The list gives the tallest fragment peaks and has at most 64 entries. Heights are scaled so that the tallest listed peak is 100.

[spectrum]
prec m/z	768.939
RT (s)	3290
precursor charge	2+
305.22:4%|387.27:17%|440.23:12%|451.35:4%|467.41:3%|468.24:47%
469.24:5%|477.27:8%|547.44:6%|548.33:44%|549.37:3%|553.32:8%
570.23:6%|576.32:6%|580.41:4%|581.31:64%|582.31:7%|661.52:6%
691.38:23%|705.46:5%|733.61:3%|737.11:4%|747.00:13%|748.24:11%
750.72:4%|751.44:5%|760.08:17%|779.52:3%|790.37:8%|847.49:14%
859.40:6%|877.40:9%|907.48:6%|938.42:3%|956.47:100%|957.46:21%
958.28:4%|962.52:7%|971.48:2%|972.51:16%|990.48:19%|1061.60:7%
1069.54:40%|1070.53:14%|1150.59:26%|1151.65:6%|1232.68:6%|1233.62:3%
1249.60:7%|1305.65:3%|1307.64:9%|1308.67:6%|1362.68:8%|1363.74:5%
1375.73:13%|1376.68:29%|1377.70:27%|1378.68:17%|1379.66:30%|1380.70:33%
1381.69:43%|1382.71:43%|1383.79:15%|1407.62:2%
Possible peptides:
1. [+304.2071]-YIPTQQDVLR | 50%
2. [+304.2071]-YLPTQQDVLR | 50%
Leucine and isoleucine cannot be told apart here.
Neutral mass: 1535.863 Da
Annotation (best match): 387.27 [y3], 440.23 [a1], 468.24 [b1], 469.24 [b1 M+1], 553.32 [a2], 581.31 [b2], 582.31 [b2 M+1], 751.44 [a4], 760.08 [prec-H2O^2+], 779.52 [b4], 859.40 [y7], 907.48 [b5], 938.42 [y8-H2O], 956.47 [y8], 957.46 [y8 M+1], 1069.54 [y9], 1070.53 [y9 M+1], 1150.59 [b7], 1151.65 [b7 M+1], 1232.68 [b8-NH3], 1233.62 [b8-NH3 M+1], 1249.60 [b8], 1362.68 [b9], 1363.74 [b9 M+1]

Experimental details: The sample comes from Homo sapiens. Conditions of this sample: material: retina (macular punch inferior to fovea); mixed in multiplex: post-mortem interval 12 h and 18 h, 7 donors; fraction: high pH fraction 23% acetonitrile. Proteins were cut into peptides with trypsin. The peptide ions were fragmented by CID; the mass spectrometer was Orbitrap Eclipse. The fragment scans are low resolution (about ±0.5 m/z).